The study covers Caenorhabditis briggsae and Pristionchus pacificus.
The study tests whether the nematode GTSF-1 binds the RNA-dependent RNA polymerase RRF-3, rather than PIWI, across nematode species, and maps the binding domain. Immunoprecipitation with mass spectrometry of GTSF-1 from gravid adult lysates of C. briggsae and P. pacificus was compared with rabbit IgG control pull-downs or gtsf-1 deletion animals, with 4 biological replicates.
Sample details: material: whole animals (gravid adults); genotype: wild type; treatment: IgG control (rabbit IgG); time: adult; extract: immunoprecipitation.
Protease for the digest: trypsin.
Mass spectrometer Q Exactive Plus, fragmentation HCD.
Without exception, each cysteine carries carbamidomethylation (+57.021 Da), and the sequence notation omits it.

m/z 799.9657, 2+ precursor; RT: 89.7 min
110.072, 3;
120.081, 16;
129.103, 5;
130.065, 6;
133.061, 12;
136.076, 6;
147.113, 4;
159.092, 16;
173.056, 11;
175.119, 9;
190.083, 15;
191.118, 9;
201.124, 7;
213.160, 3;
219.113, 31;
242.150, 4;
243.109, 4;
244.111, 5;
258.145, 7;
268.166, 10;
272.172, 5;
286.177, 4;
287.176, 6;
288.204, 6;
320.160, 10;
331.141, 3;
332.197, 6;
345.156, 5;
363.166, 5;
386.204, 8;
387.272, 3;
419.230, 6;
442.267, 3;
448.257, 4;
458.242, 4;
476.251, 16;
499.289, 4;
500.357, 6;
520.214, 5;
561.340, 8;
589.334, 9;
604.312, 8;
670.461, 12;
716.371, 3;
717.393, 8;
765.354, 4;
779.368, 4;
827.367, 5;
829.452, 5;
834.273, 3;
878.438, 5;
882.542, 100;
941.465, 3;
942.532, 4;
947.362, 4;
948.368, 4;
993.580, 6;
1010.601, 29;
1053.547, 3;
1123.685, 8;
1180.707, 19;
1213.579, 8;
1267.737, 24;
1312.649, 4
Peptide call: FAISGLQPDGILVLR
Confidence: near certain, 99%
Modified residues: none | Formula: C74H123N19O20 | Calculated mass: 1597.9192 Da | Precursor mass error: -1.5 ppm | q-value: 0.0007 | Protein: Innexin (WBGene00096404, A0A2A6BD98) | Protein positions: 312-326 | Measured neutral mass: 1597.917 Da | Order not shown by the fragments: F1-A2, P8-D9, G10-I11
What each peak is:
882.542	y8
219.113	b2
1010.601	y9
1267.737	y12
1180.707	y11
476.251	b5
120.081	imm. F
670.461	y6
173.056	internal-DG
175.119	y1
589.334	b6
191.118	a2
717.393	b7
561.340	a6
386.204	internal-SGLQ
1123.685	y10
201.124	internal-IS
258.145	internal-ISG
332.197	b3
419.230	b4
288.204	y2
993.580	y9-NH3
500.357	y4
458.242	b5-H2O
448.257	a5
242.150	internal-LQ
387.272	y3
213.160	internal-LV